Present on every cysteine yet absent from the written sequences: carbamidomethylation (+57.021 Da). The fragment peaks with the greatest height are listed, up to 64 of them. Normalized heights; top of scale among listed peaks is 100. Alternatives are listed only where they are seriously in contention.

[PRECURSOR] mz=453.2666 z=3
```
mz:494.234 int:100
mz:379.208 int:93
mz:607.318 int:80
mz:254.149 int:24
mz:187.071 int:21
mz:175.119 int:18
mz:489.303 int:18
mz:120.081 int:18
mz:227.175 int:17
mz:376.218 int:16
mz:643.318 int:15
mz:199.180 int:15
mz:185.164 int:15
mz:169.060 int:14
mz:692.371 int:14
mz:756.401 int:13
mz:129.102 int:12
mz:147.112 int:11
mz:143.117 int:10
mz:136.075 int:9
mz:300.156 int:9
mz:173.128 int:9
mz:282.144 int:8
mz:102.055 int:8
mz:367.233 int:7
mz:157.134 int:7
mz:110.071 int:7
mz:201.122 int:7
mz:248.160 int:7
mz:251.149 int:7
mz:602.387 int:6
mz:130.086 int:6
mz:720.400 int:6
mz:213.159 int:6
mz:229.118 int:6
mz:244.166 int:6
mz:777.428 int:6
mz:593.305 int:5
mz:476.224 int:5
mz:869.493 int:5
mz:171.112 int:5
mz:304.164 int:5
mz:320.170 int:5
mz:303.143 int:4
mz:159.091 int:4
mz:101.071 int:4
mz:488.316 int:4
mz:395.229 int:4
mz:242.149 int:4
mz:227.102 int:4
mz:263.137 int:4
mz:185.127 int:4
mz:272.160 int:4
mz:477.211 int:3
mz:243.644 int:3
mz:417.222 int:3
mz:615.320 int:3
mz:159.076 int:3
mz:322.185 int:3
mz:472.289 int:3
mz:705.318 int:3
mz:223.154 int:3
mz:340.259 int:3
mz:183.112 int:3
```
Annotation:
m/z 147.112: y1 +K
m/z 248.160: y2 +T
m/z 376.218: y4 +GA
m/z 489.303: y5 +L
m/z 602.387: y6 +L
m/z 320.170: b2 +YR
m/z 417.222: b3 +P
m/z 643.318: b5 +PE
m/z 756.401: b6 +L
m/z 869.493: b7 +L
m/z 129.102: y1-H2O
m/z 130.086: y1-NH3
m/z 303.143: b2-NH3
m/z 615.320: a5
m/z 102.055: imm. E
m/z 136.075: imm. Y
Top hit: YRPPELLLGATK
Reliability: 0.99
Chemical formula: C63H104N16O17; Error: +1.1 ppm; Explained intensity: 19%; Backbone bonds with an ion: 8 of 11; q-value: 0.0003; Termini: one end was not made by the enzyme; Order not fixed by the main ion series: Y1-R2, P4-E5, G9-A10

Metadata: Taxon: Arabidopsis thaliana. Recorded for this sample: material: anthers; time: flower stage 12-15; genotype: wild type; extract: anti-FLAG immunoprecipitation. Proteins were cut into peptides with trypsin. Instrument = LTQ; fragmentation = HCD.